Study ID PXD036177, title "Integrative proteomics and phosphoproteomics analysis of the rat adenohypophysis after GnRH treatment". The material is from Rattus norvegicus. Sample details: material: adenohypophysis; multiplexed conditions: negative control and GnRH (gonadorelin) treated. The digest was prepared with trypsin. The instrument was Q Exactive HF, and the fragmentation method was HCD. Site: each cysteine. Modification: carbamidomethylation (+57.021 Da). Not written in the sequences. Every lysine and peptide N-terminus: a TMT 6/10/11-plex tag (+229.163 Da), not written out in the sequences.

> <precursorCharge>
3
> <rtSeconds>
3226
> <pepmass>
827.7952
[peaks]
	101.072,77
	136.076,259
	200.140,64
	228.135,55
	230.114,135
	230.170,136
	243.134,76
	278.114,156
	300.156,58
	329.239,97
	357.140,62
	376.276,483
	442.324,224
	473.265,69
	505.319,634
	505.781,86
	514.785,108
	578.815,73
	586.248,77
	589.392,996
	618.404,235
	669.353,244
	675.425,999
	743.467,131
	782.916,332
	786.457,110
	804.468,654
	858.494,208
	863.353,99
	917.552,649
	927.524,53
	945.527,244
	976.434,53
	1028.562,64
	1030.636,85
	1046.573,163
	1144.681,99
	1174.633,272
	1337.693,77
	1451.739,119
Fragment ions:
  376.276 y(1) +K
  505.319 y(2) +E
  618.404 y(3) +L
  675.425 y(4) +G
  804.468 y(5) +E
  917.552 y(6) +L
  1030.636 y(7) +I
  1144.681 y(8) +N
  329.239 b(1) +V
  442.324 b(2) +L
  589.392 b(3) +F
  743.467 b(5) +PG
  858.494 b(6) +N[Deamidated]
  945.527 b(7) +S
  1046.573 b(8) +T
  1174.633 b(9) +Q
  1337.693 b(10) +Y
  1451.739 b(11) +N
  786.457 y(5)-H2O
  927.524 b(7)-H2O
  1028.562 b(8)-H2O
  200.140 internal NI-CO
  228.135 internal NI
  230.114 internal TQ
  243.134 internal LE
  278.114 internal YN
  300.156 internal LEG
  357.140 internal PGN[Deamidated]S
  586.248 internal PGN[Deamidated]STQ
  101.072 imm(Q)
  136.076 imm(Y)
  230.170 intact tag
Rank 1: VLFPGN[Deamidated]STQYNILEGLEK
Reliability: 0.99
PTMs: deamidation on N6
Calculated monoisotopic mass: 2480.3568 Da
Error: +2.8 ppm
Matched intensity: 88%
Bonds covered: 16 of 17